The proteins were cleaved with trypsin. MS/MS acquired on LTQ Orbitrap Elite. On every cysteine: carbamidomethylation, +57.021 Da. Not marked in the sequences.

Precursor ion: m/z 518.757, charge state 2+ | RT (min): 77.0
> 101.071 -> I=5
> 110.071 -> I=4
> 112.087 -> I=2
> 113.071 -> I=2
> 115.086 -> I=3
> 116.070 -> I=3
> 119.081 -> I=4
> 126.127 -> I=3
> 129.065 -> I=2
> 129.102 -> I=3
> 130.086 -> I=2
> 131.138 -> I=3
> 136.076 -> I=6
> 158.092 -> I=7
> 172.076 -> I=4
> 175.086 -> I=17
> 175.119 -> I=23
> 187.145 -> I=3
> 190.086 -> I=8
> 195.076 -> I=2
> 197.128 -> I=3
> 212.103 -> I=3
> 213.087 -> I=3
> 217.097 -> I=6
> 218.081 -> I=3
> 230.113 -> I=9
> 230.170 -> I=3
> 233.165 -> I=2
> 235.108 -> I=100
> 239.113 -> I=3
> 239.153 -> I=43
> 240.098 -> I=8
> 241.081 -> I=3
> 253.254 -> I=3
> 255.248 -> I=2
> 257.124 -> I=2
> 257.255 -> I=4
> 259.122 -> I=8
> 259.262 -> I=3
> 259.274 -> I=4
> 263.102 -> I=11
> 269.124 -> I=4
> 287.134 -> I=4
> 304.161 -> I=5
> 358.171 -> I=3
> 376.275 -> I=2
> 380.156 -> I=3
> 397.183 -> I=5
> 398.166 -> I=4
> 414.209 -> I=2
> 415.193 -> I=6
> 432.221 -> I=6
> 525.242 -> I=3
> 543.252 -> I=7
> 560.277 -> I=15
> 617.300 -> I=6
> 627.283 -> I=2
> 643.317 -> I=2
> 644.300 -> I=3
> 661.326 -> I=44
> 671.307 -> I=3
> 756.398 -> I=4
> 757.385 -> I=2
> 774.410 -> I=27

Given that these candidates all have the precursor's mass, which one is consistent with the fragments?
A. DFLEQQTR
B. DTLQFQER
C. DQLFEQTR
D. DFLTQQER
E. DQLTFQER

D, i.e. DFLTQQER. b and y ions matched in the spectrum: 4 for A, 3 for B, 1 for C, 7 for D and 3 for E.

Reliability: firm
Peak labels:
101.071: imm. Q
112.087: imm. R-17
158.092: y1-17
175.119: y1
212.103: internal TQ-18
230.113: internal TQ
235.108: a2
257.124: internal QQ
263.102: b2
287.134: y2-17
304.161: y2
358.171: internal TQQ
414.209: y3-18
415.193: y3-17
432.221: y3
543.252: y4-17
560.277: y4
643.317: y5-18
644.300: y5-17
661.326: y5
756.398: y6-18
757.385: y6-17
774.410: y6